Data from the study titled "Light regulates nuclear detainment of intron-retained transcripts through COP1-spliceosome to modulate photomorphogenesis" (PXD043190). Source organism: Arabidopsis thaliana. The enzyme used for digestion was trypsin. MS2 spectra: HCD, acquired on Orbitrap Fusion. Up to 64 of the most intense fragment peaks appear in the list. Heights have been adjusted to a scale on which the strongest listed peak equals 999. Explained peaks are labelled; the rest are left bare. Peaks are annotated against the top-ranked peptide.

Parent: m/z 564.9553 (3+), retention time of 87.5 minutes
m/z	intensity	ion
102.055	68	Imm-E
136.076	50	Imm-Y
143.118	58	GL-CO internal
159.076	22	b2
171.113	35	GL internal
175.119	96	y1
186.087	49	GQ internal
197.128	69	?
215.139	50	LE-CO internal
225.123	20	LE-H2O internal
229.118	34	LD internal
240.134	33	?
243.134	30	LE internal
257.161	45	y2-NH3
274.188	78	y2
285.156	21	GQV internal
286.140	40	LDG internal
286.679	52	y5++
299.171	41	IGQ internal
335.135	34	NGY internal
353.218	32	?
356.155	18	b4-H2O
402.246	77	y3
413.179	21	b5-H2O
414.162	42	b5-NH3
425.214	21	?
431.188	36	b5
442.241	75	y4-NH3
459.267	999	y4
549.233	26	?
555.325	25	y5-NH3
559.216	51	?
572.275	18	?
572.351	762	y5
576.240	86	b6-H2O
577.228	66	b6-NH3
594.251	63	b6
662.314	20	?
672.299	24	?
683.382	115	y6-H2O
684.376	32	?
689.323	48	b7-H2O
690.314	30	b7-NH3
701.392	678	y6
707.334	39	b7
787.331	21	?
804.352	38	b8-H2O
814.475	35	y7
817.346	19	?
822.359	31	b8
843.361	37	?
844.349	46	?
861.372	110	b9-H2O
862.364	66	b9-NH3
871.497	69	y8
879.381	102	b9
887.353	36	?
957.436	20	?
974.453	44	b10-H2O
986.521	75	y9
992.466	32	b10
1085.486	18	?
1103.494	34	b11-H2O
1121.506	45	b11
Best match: TGTNGYLDGLEIGQVR
Estimated confidence: very strong, 99%
Close rivals: none in contention
Modified residues: none; Elemental formula: C72H117N21O26; Calculated monoisotopic mass: 1691.8479 Da; Precursor mass error: -2.2 ppm; Explained intensity: 90%; Backbone bonds with an ion: 12 of 15; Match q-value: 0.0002; From protein: ATP synthase subunit alpha, chloroplastic (atpA, P56757); Species: Arabidopsis thaliana; Neutral mass: 1691.844 Da; Specificity: one end was not made by the enzyme